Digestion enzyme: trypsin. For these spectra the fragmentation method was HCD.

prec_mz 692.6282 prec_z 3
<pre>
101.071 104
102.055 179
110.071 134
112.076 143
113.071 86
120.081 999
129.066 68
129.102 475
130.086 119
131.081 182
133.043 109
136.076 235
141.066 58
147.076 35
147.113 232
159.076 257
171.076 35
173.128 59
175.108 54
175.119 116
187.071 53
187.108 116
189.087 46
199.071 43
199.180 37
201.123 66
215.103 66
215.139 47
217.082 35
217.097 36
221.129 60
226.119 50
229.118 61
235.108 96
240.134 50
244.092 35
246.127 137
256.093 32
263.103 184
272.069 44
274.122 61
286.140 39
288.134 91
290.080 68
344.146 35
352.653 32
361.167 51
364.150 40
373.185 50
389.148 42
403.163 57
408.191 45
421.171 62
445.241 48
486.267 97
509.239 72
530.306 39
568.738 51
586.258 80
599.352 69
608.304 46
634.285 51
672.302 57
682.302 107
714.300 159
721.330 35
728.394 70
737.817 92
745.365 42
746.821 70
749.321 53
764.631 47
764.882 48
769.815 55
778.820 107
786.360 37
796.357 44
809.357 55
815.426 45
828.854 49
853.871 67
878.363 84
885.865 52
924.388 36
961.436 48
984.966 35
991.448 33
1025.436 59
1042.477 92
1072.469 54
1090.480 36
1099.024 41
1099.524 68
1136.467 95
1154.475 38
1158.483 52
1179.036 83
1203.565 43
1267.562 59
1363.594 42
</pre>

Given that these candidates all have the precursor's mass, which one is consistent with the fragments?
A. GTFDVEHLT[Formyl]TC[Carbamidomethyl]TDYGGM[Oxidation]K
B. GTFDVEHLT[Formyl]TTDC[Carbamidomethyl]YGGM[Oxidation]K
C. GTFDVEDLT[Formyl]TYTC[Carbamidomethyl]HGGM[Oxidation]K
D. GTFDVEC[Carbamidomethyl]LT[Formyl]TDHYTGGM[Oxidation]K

It is D, GTFDVEC[Carbamidomethyl]LT[Formyl]TDHYTGGM[Oxidation]K. The counts of b and y ions that match are 7 for A, 7 for B, 7 for C and 15 for D.

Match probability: 85%
Fragment annotation:
  147.113 y1
  408.191 y4
  509.239 y5
  672.302 y6
  809.357 y7
  924.388 y8
  1025.436 y9
  1154.475 y10
  1267.562 y11
  634.285 y11^2+
  714.300 y12^2+
  778.820 y13^2+
  885.865 y15^2+
  159.076 b2
  421.171 b4
  129.102 y1-18
  130.086 y1-17
  445.241 y5-64
  608.304 y6-64
  745.365 y7-64
  961.436 y9-64
  1090.480 y10-64
  1136.467 y10-18
  568.738 y10-18^2+
  1203.565 y11-64
  1363.594 y12-64
  682.302 y12-64^2+
  746.821 y13-64^2+
  769.815 y13-18^2+
  853.871 y15-64^2+
  141.066 b2-18
  288.134 b3-18
  403.163 b4-18
  131.081 a2
  187.108 int DV-28
  189.087 int TD-28
  199.071 int TD-18
  201.123 int VE-28
  215.103 int DV
  217.082 int TD
  229.118 int VE
  235.108 int FD-28
  246.127 int C[Carbamidomethyl]L-28
  263.103 int FD
  272.069 int EC[Carbamidomethyl]-18
  274.122 int C[Carbamidomethyl]L
  290.080 int EC[Carbamidomethyl]
  344.146 int DVE
  364.150 int TFD
  389.148 int VEC[Carbamidomethyl]
  102.055 Imm-E
  110.071 Imm-H
  120.081 Imm-F
  133.043 Imm-C(cam)
  136.076 Imm-Y